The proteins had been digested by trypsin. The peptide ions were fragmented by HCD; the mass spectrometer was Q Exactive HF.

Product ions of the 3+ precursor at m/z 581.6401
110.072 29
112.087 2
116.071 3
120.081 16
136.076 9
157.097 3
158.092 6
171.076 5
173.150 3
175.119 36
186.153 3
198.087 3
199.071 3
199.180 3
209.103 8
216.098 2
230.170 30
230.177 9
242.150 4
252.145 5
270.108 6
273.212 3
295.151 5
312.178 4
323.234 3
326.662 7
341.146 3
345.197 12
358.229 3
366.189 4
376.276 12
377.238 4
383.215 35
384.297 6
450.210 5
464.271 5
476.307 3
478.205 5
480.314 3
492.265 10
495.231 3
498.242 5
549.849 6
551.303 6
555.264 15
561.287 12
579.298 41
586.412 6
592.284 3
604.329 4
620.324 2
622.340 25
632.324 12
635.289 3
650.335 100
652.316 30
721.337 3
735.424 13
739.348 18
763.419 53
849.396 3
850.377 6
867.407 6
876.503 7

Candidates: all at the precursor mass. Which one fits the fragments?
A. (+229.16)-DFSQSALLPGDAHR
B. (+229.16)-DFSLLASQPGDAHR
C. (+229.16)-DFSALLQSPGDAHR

It is C, (+229.16)-DFSALLQSPGDAHR. The b and y ion matches total 10 for A, 12 for B and 15 for C.

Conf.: 99%
Fragment assignments: 110.07 [imm H], 112.09 [imm R-NH3], 120.08 [imm F], 158.09 [y1-NH3], 175.12 [y1], 198.09 [QS-H2O internal], 209.10 [AH internal], 216.10 [QS internal], 230.17 [intact tag], 242.15 [LQ internal], 270.11 [PGD internal], 295.15 [y2-NH3], 312.18 [y2], 326.66 [y6++], 341.15 [PGDA internal], 345.20 [b1], 366.19 [y3-NH3], 383.22 [y3], 464.27 [a2], 478.21 [PGDAH internal], 492.27 [b2], 498.24 [y4], 551.30 [a3], 555.26 [y5], 561.29 [b3-H2O], 579.30 [b3], 622.34 [a4], 632.32 [b4-H2O], 635.29 [y6-NH3], 650.34 [b4], 652.32 [y6], 721.34 [y7-H2O], 735.42 [a5], 739.35 [y7], 763.42 [b5], 849.40 [y8-H2O], 850.38 [y8-NH3], 867.41 [y8], 876.50 [b6]